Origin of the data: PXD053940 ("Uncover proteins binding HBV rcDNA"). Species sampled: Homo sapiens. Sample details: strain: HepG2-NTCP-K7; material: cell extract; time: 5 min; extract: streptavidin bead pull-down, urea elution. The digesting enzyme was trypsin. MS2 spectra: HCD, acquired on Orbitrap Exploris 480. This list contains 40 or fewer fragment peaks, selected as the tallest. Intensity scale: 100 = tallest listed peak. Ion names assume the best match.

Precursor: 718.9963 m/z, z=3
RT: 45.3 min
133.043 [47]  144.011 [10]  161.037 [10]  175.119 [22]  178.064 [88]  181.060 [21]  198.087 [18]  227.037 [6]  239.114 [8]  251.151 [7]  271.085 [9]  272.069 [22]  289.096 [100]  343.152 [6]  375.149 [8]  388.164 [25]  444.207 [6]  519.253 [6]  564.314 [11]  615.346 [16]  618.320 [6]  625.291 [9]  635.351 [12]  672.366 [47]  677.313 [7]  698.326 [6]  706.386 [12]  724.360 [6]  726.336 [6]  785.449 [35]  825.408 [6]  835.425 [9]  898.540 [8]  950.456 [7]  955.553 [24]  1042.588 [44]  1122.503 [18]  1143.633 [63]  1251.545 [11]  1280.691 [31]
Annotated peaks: y1+ = 175.119, y4+ = 564.314, y5+ = 635.351, y6+ = 706.386, y7+ = 835.425, y8+ = 950.456, y10+ = 1122.503, y11+ = 1251.545, b6+ = 677.313, y5-NH3+ = 618.320, b4-H2O+ = 444.207
Proposed peptide: [Carbamidomethyl]-TTTTNTQVEGDDEAAFLER
Probability: 35%
Next best: another sequence or form [65%]
Precursor neutral mass: 2153.967 Da